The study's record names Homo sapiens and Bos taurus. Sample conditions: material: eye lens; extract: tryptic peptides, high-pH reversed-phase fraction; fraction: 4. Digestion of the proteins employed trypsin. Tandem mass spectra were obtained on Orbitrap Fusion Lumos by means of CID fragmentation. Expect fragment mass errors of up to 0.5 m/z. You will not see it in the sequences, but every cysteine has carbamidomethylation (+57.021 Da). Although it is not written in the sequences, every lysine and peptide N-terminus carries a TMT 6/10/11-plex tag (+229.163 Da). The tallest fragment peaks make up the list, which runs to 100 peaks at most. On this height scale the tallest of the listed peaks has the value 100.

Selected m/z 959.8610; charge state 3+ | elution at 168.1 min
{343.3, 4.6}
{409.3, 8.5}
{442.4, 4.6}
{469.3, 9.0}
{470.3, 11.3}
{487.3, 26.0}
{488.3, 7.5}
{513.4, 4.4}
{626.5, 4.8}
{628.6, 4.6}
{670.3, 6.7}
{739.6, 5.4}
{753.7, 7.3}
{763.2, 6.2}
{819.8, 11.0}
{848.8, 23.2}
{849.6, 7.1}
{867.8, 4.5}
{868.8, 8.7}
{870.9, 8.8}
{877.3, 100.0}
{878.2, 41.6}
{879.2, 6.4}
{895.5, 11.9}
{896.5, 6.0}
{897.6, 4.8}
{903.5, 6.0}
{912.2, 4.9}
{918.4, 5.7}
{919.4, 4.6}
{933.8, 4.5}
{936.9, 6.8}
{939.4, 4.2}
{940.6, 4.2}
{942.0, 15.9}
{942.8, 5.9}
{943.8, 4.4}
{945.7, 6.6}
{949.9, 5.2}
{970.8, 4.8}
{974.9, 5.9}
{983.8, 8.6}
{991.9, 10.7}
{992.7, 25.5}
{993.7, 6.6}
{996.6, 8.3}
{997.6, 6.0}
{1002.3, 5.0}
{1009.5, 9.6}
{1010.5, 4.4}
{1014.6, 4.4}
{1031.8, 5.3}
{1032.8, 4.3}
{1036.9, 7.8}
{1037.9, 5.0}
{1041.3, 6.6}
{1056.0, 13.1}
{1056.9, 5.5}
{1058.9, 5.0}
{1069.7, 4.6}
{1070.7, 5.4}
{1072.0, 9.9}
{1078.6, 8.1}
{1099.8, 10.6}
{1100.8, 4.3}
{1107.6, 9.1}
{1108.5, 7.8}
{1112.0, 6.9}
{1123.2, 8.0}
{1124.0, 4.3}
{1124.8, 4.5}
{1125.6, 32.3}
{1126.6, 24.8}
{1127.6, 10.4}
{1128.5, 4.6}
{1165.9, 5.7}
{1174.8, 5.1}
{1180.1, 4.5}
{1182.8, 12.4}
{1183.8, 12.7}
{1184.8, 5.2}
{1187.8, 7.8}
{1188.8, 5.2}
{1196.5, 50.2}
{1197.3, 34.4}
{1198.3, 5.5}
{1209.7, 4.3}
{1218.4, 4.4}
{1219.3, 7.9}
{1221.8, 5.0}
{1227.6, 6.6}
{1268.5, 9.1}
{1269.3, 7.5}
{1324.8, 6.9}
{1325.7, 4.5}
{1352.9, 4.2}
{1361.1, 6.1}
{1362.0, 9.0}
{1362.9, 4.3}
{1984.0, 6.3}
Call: LVALLNTLDRWIDETPPVDQPSR
Conf.: very high
Next best: none close
Modifications: only the fixed ones
Formula: C126[13C]4H210N33[15N]O39
Monoisotopic mass: 2876.5599 Da
Mass error: +0.4 ppm
Share of listed intensity explained: 40%
Cleavages seen: 12 of 22
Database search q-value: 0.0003
Stretches of unproven order: N6-D9, R10-W11, P16-D19, Q20-R23
Assignments: {"b1": 343.3, "b2": 442.4, "y4-H2O": 469.3, "y4-NH3": 470.3, "y4": 487.3, "y4 isotope": 488.3, "b3": 513.4, "b4": 626.5, "b5": 739.6, "b11(2+)": 763.2, "b12(2+)": 819.8, "y14(2+)": 848.8, "b13(2+)": 877.3, "y8": 895.5, "y8 isotope": 896.5, "b14(2+)": 942.0, "b15(2+)": 991.9, "y9": 996.6, "y9 isotope": 997.6, "y10-H2O": 1107.6, "y10": 1125.6, "b9": 1182.8, "b19(2+)": 1196.5, "y22(2+)": 1268.5}